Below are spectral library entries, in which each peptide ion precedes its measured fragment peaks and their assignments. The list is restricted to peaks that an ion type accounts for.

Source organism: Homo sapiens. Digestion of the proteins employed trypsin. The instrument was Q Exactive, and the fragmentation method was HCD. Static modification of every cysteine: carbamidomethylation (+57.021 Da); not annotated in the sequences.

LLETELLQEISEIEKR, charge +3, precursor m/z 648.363
175.119 455 y1
199.181 999 a2
227.176 345 b2
303.215 183 y2
342.130 178 internal ETE-H2O
356.219 198 b3
360.139 194 internal ETE
371.193 59 internal LQE
432.256 58 y3
473.224 54 internal LETE
545.343 95 y4
557.791 55 y9-NH3^2
674.384 62 y5
761.415 415 y6
874.493 291 y7
1003.535 326 y8
1114.581 150 y9-NH3
1131.601 379 y9
1244.675 196 y10
Conf.: very strong, 99%

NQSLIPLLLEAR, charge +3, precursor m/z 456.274
102.055 164 immonium E
158.092 143 y1-NH3
175.119 905 y1
243.109 648 b2
246.156 807 y2
312.131 346 b3-H2O
356.221 143 internal LLE
375.201 222 y3
425.210 581 b4-H2O
488.280 850 y4
556.311 192 b5
601.368 999 y5
714.443 260 y6
811.502 259 y7
Conf.: very strong, 99%

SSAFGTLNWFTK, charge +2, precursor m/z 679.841
120.081 999 immonium F
129.102 396 y1-H2O
130.086 139 y1-NH3
147.076 97 a2
147.113 234 y1
157.061 274 b2-H2O
159.076 52 internal SA
159.092 201 immonium W
175.071 135 b2
187.144 87 internal TL-CO
191.118 136 internal AF-CO
197.128 66 internal TL-H2O
215.139 128 internal TL
219.113 54 internal AF
228.098 395 b3-H2O
228.133 101 internal LN
246.107 135 b3
248.160 118 y2
249.124 52 internal FT
306.146 40 internal SAF
395.230 115 y3
581.310 84 y4
695.347 85 y5
808.424 46 y6
909.476 56 y7
948.476 42 y8-H2O
966.505 181 y8
1113.561 50 y9
Conf.: very strong, 99%